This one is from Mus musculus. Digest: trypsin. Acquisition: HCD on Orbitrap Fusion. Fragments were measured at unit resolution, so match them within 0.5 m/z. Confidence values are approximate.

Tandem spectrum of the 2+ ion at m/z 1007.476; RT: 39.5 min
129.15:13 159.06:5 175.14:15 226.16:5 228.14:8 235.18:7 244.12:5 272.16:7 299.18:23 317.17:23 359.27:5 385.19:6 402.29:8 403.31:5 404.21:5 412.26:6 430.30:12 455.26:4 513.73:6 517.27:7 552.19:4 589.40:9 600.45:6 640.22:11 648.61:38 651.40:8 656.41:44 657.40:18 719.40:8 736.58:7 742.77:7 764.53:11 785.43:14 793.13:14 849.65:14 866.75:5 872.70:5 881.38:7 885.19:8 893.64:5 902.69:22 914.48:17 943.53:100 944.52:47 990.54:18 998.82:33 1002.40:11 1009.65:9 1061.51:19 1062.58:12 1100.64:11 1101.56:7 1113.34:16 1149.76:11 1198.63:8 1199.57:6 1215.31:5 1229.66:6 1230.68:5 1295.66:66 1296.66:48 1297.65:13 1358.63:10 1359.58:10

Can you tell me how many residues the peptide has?
Its length is 19 residues.

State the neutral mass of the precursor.
2012.937 Da [(m/z − 1.00728) × 2].

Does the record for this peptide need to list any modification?
None.

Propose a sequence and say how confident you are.
ASSAISSDPHFEEPGPMVR
Conf.: firm

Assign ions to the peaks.
mz,ion
175.14,y1+ +R
656.41,y6+
785.43,y7+ +E
914.48,y8+ +E
1061.51,y9+ +F
1198.63,y10+ +H
1295.66,y11+ +P
648.61,y11++
793.13,y14++ +SSD
849.65,y15++ +I
885.19,y16++ +A
159.06,b2+ +AS
317.17,b4+ +SA
430.30,b5+ +I
517.27,b6+ +S
719.40,b8+ +SD
1100.64,b11+ +PHF
1229.66,b12+ +E
1358.63,b13+ +E
228.14,b3-H2O+
299.18,b4-H2O+
412.26,b5-H2O+
402.29,a5+
998.82,prec-H2O++
657.40,y6+ isotope
1062.58,y9+ isotope
1101.56,b11+ isotope
1199.57,y10+ isotope
1230.68,b12+ isotope
1296.66,y11+ isotope
1359.58,b13+ isotope